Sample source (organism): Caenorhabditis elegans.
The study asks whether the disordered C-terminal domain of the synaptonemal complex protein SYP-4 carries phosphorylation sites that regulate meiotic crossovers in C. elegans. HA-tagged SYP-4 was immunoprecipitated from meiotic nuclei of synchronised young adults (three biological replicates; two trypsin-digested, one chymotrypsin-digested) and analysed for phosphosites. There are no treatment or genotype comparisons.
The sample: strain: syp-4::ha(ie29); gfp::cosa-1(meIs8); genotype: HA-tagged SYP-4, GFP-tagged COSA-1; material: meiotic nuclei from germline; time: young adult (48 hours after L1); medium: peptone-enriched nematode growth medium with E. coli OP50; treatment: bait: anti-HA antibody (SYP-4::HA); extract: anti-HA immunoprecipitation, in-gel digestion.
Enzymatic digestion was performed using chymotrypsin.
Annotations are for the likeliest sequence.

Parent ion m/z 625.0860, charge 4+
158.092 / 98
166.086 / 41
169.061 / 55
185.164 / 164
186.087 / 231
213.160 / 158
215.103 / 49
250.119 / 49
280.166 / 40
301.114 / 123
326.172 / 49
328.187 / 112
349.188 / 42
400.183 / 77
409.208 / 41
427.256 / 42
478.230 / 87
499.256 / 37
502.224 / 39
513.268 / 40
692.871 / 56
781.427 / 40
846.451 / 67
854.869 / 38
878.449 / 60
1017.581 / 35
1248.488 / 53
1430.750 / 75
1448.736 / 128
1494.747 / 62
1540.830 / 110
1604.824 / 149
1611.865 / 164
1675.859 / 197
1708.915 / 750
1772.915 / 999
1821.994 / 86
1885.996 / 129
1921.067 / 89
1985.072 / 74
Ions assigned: 166.09 is y1 | 1448.74 is y12 | 1604.82 is y14 | 1675.86 is y15 | 1772.92 is y16 | 1886.00 is y17 | 1985.07 is y18 | 186.09 is b2 | 301.11 is b3 | 400.18 is b4 | 513.27 is b5 | 1540.83 is y14-CH4SO | 1611.87 is y15-CH4SO | 1708.92 is y16-CH4SO | 878.45 is y16-NH3(2+) | 1821.99 is y17-CH4SO | 1921.07 is y18-CH4SO | 169.06 is b2-NH3 | 158.09 is a2 | 185.16 is internal VI-CO | 213.16 is internal VI | 215.10 is internal DV | 328.19 is internal DVI | 427.26 is internal DVIV
Peptide: NADVIVIPAGVPRKPGM(ox)TRDDLF
Estimated probability: 0.90
Elemental formula: C110H181N31O33S
Bonds covered: 10 of 22
Protein match: Malate dehydrogenase, mitochondrial (mdh-2, O02640)
Location: 96-118
Taxon: Caenorhabditis elegans
Cleavage: one end was not made by the enzyme
Order taken from the database: N1-A2, G10-V11, P12-L22